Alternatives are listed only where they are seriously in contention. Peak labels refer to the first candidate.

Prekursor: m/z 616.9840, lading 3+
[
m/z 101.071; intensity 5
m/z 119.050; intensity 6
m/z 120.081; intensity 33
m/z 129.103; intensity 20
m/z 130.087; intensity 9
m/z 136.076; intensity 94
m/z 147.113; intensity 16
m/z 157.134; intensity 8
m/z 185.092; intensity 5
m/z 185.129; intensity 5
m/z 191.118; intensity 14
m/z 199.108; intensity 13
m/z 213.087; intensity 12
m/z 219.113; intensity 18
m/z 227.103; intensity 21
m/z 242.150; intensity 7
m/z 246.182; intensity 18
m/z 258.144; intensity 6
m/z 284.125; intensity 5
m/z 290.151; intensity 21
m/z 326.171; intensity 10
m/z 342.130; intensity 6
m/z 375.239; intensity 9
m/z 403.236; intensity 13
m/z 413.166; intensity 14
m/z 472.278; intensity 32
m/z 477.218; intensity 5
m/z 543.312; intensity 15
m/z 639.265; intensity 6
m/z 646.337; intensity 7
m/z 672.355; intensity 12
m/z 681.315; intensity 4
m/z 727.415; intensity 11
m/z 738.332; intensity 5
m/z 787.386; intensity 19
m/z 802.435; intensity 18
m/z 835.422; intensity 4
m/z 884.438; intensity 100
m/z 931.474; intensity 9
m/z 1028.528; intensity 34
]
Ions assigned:
147.113	y1 +K
246.182	y2 +V
472.278	y4 +PE
543.312	y5 +A
672.355	y6 +E
787.386	y7 +D
884.438	y8 +P
219.113	b2 +FA
290.151	b3 +A
403.236	b4 +I
129.103	y1-H2O
130.087	y1-NH3
727.415	b7-H2O
191.118	a2
375.239	a4
157.134	AI-CO internal
185.092	PD-CO internal
185.129	AI internal
199.108	PE-CO internal
213.087	PD internal
227.103	PE internal
242.150	IQ internal
326.171	PEV internal
342.130	PDE internal
413.166	PDEA internal
639.265	PDEAPE internal
101.071	immonium Q
120.081	immonium F
136.076	immonium Y
Possible identities:
#1 FAAIIQTGYPDEAPEVK | 99%
Elemental formula: C85H129N19O27
Intensity explained: 84%
Bond coverage: 10 of 16

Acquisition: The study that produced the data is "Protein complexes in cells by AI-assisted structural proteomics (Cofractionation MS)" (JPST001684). Sample species: Bacillus subtilis subsp. subtilis str. 168. Sample details: strain: 168. Enzyme used for proteolysis: trypsin. What were the spectra measured on? Q Exactive.